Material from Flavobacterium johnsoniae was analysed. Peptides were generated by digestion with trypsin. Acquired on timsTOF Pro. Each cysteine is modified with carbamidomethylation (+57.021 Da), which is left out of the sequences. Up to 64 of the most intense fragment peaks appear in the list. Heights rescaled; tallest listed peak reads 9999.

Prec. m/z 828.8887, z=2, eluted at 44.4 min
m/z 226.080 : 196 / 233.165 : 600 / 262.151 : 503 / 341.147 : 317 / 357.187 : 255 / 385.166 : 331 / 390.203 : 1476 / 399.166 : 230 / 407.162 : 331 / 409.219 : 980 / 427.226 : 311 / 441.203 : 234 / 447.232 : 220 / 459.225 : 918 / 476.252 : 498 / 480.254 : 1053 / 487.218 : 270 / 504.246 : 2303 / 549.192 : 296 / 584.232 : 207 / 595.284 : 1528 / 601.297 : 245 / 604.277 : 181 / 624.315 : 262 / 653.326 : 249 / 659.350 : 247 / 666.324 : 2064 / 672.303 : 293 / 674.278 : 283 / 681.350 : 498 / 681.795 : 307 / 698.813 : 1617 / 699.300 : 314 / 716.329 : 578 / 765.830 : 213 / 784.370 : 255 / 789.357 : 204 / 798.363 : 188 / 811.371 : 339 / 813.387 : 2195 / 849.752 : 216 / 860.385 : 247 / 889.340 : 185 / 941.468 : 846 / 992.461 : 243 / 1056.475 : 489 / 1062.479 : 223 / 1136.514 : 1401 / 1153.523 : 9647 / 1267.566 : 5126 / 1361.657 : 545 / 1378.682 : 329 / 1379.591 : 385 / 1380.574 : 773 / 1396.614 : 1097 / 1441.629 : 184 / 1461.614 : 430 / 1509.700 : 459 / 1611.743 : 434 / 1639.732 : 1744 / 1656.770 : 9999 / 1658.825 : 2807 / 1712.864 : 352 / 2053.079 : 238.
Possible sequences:
1. FLENPDQFADAFSR - 0.99
Chemical formula: C75H105N19O24 | Intensity explained: 74% | Bond coverage: 12 of 13 | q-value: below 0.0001 | From protein: Catalase-peroxidase (katG, A5FD11) | Location: 414-427 | Taxon: Flavobacterium johnsoniae | Order taken from the database: S13-R14
Fragment assignments:
| m/z | ion |
|---|---|
| 1656.770 | p |
| 1153.523 | y10 |
| 1267.566 | y11 |
| 504.246 | b4 |
| 813.387 | y7 |
| 666.324 | y6 |
| 698.813 | y12(2+) |
| 595.284 | y5 |
| 390.203 | b3 |
| 1136.514 | y10-17 |
| 1396.614 | y12 |
| 480.254 | y4 |
| 409.219 | y3 |
| 233.165 | a2 |
| 716.329 | b6 |
| 262.151 | y2 |
| 476.252 | a4 |
| 1056.475 | y9 |
| 1509.700 | y13 |
| 1379.591 | y12-17 |
| 341.147 | internal-ENP |
| 699.300 | b6-17 |
| 674.278 | internal-PDQFAD |
| 487.218 | b4-17 |
| 601.297 | b5 |
| 1062.479 | b9 |